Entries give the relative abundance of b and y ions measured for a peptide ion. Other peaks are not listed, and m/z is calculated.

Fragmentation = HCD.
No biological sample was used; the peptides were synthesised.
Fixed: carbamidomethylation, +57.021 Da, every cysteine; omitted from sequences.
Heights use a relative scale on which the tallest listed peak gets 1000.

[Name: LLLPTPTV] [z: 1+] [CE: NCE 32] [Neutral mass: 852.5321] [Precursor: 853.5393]
|| m/z || height || label ||
|| 219.13 || 50 || y2 ||
|| 227.18 || 230 || b2 ||
|| 316.19 || 1000 || y3 ||
|| 340.26 || 70 || b3 ||
|| 417.23 || 80 || y4 ||
|| 437.31 || 20 || b4 ||
|| 514.29 || 390 || y5 ||
|| 538.36 || 30 || b5 ||
|| 627.37 || 90 || y6 ||

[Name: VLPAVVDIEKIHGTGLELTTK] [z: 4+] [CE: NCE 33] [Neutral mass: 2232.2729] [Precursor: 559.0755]
|| m/z || height || label ||
|| 147.11 || 293 || y1 ||
|| 213.16 || 677 || b2 ||
|| 248.16 || 394 || y2 ||
|| 349.21 || 374 || y3 ||
|| 462.29 || 333 || y4 ||
|| 513.96 || 101 || y14+++ ||
|| 528.79 || 354 || y10++ ||
|| 552.31 || 81 || y15+++ ||
|| 585.33 || 252 || y11++ ||
|| 591.33 || 313 || y5 ||
|| 618.35 || 121 || y17+++ ||
|| 642.03 || 101 || y18+++ ||
|| 649.38 || 273 || y12++ ||
|| 674.38 || 616 || y19+++ ||
|| 696.40 || 91 || b20+++ ||
|| 704.42 || 71 || y6 ||
|| 713.90 || 313 || y13++ ||
|| 761.44 || 384 || y7 ||
|| 770.44 || 293 || y14++ ||
|| 827.95 || 758 || y15++ ||
|| 862.49 || 162 || y8 ||
|| 877.49 || 1000 || y16++ ||
|| 919.51 || 667 || y9 ||
|| 927.02 || 545 || y17++ ||
|| 962.54 || 404 || y18++ ||
|| 1056.57 || 465 || y10 ||
|| 1169.65 || 242 || y11 ||
|| 1297.75 || 30 || y12 ||

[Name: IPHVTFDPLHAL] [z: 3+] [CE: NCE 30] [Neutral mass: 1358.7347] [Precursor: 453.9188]
|| m/z || height || label ||
|| 132.10 || 60 || y1 ||
|| 203.14 || 70 || y2 ||
|| 211.14 || 30 || b2 ||
|| 274.66 || 30 || b5++ ||
|| 275.67 || 580 || y5++ ||
|| 333.18 || 50 || y6++ ||
|| 340.20 || 720 || y3 ||
|| 348.20 || 580 || b3 ||
|| 405.71 || 110 || b7++ ||
|| 447.27 || 170 || b4 ||
|| 453.28 || 170 || y4 ||
|| 548.32 || 250 || b5 ||
|| 550.33 || 1000 || y5 ||
|| 575.31 || 480 || y10++ ||
|| 614.83 || 50 || b11++ ||
|| 623.83 || 190 || y11++ ||
|| 665.36 || 200 || y6 ||
|| 695.39 || 90 || b6 ||
|| 810.41 || 120 || b7 ||
|| 812.43 || 80 || y7 ||
|| 907.47 || 120 || b8 ||
|| 913.48 || 110 || y8 ||
|| 1012.55 || 120 || y9 ||

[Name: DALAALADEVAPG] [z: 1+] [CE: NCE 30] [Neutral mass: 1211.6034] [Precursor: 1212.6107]
|| m/z || height || label ||
|| 173.09 || 90 || y2 ||
|| 300.16 || 410 || b3 ||
|| 343.20 || 140 || y4 ||
|| 371.19 || 600 || b4 ||
|| 442.23 || 1000 || b5 ||
|| 555.31 || 750 || b6 ||
|| 626.35 || 350 || b7 ||
|| 741.38 || 340 || b8 ||
|| 842.43 || 90 || y9 ||
|| 870.42 || 460 || b9 ||
|| 969.49 || 80 || b10 ||

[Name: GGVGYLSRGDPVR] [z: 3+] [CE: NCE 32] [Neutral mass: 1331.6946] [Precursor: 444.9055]
|| m/z || height || label ||
|| 115.05 || 20 || b2 ||
|| 136.07 || 60 || immonium Y ||
|| 175.12 || 160 || y1 ||
|| 186.12 || 10 || y3++ ||
|| 214.12 || 40 || b3 ||
|| 271.14 || 20 || b4 ||
|| 371.24 || 770 || y3 ||
|| 393.71 || 50 || y7++ ||
|| 450.26 || 140 || y8++ ||
|| 531.79 || 140 || y9++ ||
|| 543.29 || 30 || y5 ||
|| 560.30 || 1000 || y10++ ||
|| 609.83 || 60 || y11++ ||

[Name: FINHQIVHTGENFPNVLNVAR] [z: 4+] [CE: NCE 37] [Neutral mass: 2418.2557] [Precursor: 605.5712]
|| m/z || height || label ||
|| 175.12 || 320 || y1 ||
|| 246.16 || 130 || y2 ||
|| 261.16 || 90 || b2 ||
|| 286.68 || 20 || y5++ ||
|| 345.22 || 150 || y3 ||
|| 375.20 || 20 || b3 ||
|| 441.76 || 80 || y8++ ||
|| 459.27 || 1000 || y4 ||
|| 495.27 || 80 || b8++ ||
|| 512.26 || 70 || b4 ||
|| 513.26 || 10 || b13+++ ||
|| 545.79 || 80 || b9++ ||
|| 572.35 || 970 || y5 ||
|| 574.30 || 90 || b10++ ||
|| 638.83 || 220 || b11++ ||
|| 640.32 || 160 || b5 ||
|| 665.35 || 10 || y12++ ||
|| 671.42 || 310 || y6 ||
|| 682.36 || 100 || y18+++ ||
|| 695.85 || 930 || b12++ ||
|| 753.40 || 150 || b6 ||
|| 769.38 || 360 || b13++ ||
|| 785.46 || 300 || y7 ||
|| 817.91 || 30 || b14++ ||
|| 874.93 || 90 || b15++ ||
|| 882.52 || 180 || y8 ||
|| 989.53 || 70 || b8 ||
|| 1090.58 || 20 || b9 ||
|| 1147.60 || 20 || b10 ||
|| 1390.69 || 20 || b12 ||

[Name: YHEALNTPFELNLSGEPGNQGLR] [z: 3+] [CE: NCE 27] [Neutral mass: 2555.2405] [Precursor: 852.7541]
|| m/z || height || label ||
|| 175.12 || 40 || y1 ||
|| 301.13 || 70 || b2 ||
|| 345.22 || 40 || y3 ||
|| 371.20 || 360 || y7++ ||
|| 430.17 || 40 || b3 ||
|| 463.72 || 10 || b8++ ||
|| 473.28 || 30 || y4 ||
|| 501.21 || 50 || b4 ||
|| 507.75 || 10 || y10++ ||
|| 537.26 || 20 || b9++ ||
|| 564.29 || 20 || y11++ ||
|| 587.33 || 20 || y5 ||
|| 601.78 || 120 || b10++ ||
|| 614.29 || 80 || b5 ||
|| 621.32 || 10 || y12++ ||
|| 644.35 || 50 || y6 ||
|| 658.32 || 110 || b11++ ||
|| 715.34 || 140 || b12++ ||
|| 728.34 || 90 || b6 ||
|| 741.40 || 1000 || y7 ||
|| 771.88 || 210 || b13++ ||
|| 815.40 || 50 || b14++ ||
|| 815.91 || 40 || y15++ ||
|| 829.38 || 230 || b7 ||
|| 843.91 || 20 || b15++ ||
|| 864.44 || 40 || y16++ ||
|| 870.44 || 90 || y8 ||
|| 908.43 || 50 || b16++ ||
|| 927.46 || 430 || y9 ||
|| 1014.50 || 590 || y10 ||
|| 1073.51 || 50 || b9 ||
|| 1127.58 || 110 || y11 ||
|| 1202.55 || 120 || b10 ||
|| 1241.62 || 90 || y12 ||
|| 1315.63 || 70 || b11 ||
|| 1354.71 || 20 || y13 ||
|| 1429.67 || 60 || b12 ||
|| 1542.76 || 20 || b13 ||
|| 1815.85 || 30 || b16 ||

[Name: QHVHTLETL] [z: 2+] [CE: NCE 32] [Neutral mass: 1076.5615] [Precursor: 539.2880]
|| m/z || height || label ||
|| 132.10 || 510 || y1 ||
|| 233.15 || 1000 || y2 ||
|| 251.63 || 30 || b4++ ||
|| 266.12 || 110 || b2 ||
|| 302.15 || 110 || b5++ ||
|| 358.70 || 70 || b6++ ||
|| 362.19 || 50 || y3 ||
|| 365.19 || 160 || b3 ||
|| 423.22 || 190 || b7++ ||
|| 473.74 || 80 || b8++ ||
|| 502.25 || 110 || b4 ||
|| 603.30 || 150 || b5 ||
|| 713.38 || 60 || y6 ||
|| 716.38 || 100 || b6 ||
|| 812.45 || 60 || y7 ||
|| 845.43 || 200 || b7 ||
|| 946.47 || 70 || b8 ||

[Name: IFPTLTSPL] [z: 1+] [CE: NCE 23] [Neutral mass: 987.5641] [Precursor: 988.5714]
|| m/z || height || label ||
|| 229.15 || 60 || y2 ||
|| 261.16 || 20 || b2 ||
|| 316.19 || 50 || y3 ||
|| 417.23 || 10 || y4 ||
|| 459.26 || 70 || b4 ||
|| 530.32 || 60 || y5 ||
|| 572.34 || 220 || b5 ||
|| 673.39 || 420 || b6 ||
|| 728.42 || 950 || y7 ||
|| 760.42 || 1000 || b7 ||
|| 857.48 || 30 || b8 ||
|| 875.49 || 60 || y8 ||

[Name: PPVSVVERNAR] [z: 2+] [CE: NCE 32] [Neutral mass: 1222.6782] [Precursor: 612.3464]
|| m/z || height || label ||
|| 175.12 || 280 || y1 ||
|| 195.11 || 40 || b2 ||
|| 246.16 || 20 || y2 ||
|| 294.18 || 90 || b3 ||
|| 360.20 || 80 || y3 ||
|| 381.21 || 50 || b4 ||
|| 465.76 || 20 || y8++ ||
|| 480.28 || 40 || b5 ||
|| 515.29 || 70 || y9++ ||
|| 516.30 || 160 || y4 ||
|| 563.82 || 1000 || y10++ ||
|| 645.34 || 20 || y5 ||
|| 708.39 || 90 || b7 ||
|| 744.41 || 30 || y6 ||
|| 843.48 || 20 || y7 ||
|| 930.51 || 50 || y8 ||
|| 1029.58 || 80 || y9 ||
|| 1049.57 || 110 || b10 ||
|| 1126.63 || 80 || y10 ||